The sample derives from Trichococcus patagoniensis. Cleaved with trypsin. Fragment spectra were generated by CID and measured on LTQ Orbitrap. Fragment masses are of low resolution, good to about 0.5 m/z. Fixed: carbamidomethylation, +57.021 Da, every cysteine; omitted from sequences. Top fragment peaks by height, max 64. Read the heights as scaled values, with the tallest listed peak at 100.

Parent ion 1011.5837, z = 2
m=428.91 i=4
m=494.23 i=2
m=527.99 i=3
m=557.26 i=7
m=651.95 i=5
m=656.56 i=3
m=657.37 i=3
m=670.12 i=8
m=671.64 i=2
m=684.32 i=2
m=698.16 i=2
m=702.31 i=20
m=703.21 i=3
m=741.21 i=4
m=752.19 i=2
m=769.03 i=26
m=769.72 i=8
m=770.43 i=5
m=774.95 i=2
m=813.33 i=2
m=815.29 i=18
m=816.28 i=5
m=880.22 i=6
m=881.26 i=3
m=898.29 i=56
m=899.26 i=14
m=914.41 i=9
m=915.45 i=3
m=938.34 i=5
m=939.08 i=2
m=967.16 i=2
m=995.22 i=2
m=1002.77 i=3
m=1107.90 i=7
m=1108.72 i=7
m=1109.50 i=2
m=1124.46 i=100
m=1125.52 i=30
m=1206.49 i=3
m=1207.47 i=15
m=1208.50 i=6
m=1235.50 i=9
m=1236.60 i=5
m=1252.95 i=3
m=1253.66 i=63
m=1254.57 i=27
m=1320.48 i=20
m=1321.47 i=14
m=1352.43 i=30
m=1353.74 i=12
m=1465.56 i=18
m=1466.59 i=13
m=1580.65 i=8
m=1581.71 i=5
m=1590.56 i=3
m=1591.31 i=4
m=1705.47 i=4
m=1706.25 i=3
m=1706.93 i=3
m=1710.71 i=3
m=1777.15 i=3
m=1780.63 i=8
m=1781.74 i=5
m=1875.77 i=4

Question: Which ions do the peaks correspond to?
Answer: 1124.46 y11 | 1253.66 y12 | 898.29 b8 | 1352.43 y13 | 1125.52 y11 iso1 | 1254.57 y12 iso1 | 769.03 b7 | 1320.48 b12 | 702.31 y7 | 1465.56 y14 | 815.29 y8 | 1207.47 b11 | 899.26 b8 iso1 | 1321.47 b12 iso1 | 1466.59 y14 iso1 | 1235.50 y12-H2O | 914.41 y9 | 670.12 b6 | 1780.63 y17 | 1580.65 y15 | 557.26 b5 | 880.22 b8-H2O | 1208.50 b11 iso1 | 816.28 y8 iso1 | 1581.71 y15 iso1 | 1781.74 y17 iso1 | 741.21 a7 | 1875.77 b18 | 1590.56 b15 | 915.45 y9 iso1 | 703.21 y7 iso1 | 752.19 b7-NH3 | 684.32 y7-H2O | 995.22 b9

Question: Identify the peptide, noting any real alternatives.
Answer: {"LKAEDLVEPIVIGNVDAVK": "99%"}